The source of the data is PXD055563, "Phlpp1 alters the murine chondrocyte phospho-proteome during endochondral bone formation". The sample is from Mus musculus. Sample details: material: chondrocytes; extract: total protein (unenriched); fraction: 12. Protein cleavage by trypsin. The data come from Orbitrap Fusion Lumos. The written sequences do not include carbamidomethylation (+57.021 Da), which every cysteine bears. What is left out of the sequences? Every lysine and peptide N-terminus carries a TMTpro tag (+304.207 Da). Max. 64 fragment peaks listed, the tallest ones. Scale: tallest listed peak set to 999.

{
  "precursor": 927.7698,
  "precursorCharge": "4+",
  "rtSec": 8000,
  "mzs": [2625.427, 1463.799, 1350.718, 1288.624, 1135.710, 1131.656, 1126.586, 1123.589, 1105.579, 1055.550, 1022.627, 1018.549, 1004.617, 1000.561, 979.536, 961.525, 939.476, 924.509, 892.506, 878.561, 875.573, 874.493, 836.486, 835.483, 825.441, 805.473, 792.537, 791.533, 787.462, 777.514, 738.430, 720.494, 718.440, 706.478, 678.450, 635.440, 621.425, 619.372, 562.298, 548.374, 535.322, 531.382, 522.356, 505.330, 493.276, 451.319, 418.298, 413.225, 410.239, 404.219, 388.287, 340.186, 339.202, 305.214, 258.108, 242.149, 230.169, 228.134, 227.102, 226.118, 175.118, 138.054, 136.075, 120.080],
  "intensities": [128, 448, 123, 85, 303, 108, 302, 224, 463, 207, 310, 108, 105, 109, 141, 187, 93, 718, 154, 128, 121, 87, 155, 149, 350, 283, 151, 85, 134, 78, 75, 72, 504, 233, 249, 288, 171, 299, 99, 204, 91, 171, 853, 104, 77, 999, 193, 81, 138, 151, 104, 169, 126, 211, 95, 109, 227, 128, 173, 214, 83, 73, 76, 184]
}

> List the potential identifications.
  LSNVSSSGSINLLESPQLATLAEDVTAALAK, probability 0.99

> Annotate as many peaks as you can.
| m/z | ion |
|---|---|
| 226.118 | int(PQ) |
| 228.134 | int(IN) |
| 242.149 | int(QL) |
| 305.214 | intact tag |
| 339.202 | int(PQL) |
| 410.239 | int(PQLA) |
| 418.298 | b1 |
| 451.319 | y1 |
| 505.330 | b2 |
| 522.356 | y2 |
| 619.372 | b3 |
| 635.440 | y3 |
| 706.478 | y4 |
| 718.440 | b4 |
| 777.514 | y5 |
| 787.462 | b5-H2O |
| 805.473 | b5 |
| 874.493 | b6-H2O |
| 878.561 | y6 |
| 892.506 | b6 |
| 961.525 | b7-H2O |
| 979.536 | b7 |
| 1018.549 | b8-H2O |
| 1105.579 | b9-H2O |
| 1123.589 | b9 |
| 1350.718 | b11 |
| 1463.799 | b12 |
Further peaks fit a co-eluting peptide: LLFITEIPELILEDPSEAK (3+, m/z 926.87): b2 531.382, b3 678.450, y4 738.430, b4 791.533, y5 835.483